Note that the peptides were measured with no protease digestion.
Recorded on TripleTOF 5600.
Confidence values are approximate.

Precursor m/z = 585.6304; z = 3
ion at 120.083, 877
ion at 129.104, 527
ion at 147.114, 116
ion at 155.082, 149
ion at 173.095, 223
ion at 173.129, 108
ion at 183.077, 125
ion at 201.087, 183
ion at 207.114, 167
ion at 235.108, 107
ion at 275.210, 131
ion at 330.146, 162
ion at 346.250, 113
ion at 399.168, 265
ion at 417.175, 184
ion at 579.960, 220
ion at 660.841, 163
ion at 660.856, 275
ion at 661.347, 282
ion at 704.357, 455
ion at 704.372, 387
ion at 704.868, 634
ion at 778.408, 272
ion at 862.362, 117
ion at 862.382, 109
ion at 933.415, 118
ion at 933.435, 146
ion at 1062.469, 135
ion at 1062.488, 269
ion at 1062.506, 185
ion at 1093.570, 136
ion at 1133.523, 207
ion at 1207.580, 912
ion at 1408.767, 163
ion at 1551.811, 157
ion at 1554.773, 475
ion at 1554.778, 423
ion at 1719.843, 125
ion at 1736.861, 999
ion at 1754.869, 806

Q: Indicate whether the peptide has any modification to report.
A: No, none to report.

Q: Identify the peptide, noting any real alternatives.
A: EAFSINFRDAEEAKK
Confidence: very high

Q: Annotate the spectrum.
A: 147.114 = y1; 275.210 = y2; 346.250 = y3; 1093.570 = y9; 660.856 = y11++; 704.372 = y12++; 201.087 = b2; 129.104 = y1-H2O; 183.077 = b2-H2O; 330.146 = b3-H2O; 417.175 = b4-H2O; 1062.506 = b9-H2O; 173.095 = a2; 579.960 = p-NH3+++; 120.083 = imm(F); 704.868 = y12++ 13C